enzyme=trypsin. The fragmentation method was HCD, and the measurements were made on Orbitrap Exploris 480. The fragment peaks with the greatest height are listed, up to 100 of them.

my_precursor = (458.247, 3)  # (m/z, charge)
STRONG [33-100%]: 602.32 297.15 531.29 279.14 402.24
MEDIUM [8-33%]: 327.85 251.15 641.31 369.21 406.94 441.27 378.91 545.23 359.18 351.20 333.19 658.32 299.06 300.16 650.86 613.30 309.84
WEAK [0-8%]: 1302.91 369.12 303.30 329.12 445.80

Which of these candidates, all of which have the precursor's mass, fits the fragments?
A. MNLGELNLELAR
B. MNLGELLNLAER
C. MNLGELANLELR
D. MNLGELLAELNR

MNLGELLAELNR, listed as D. b and y ions matched: 3 for A, 4 for B, 3 for C and 6 for D.

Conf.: firm, 99%
Explained peaks: 300.16 (int LGE), 359.18 (b3), 402.24 (y3), 531.29 (y4), 545.23 (b5), 602.32 (y5), 658.32 (b6)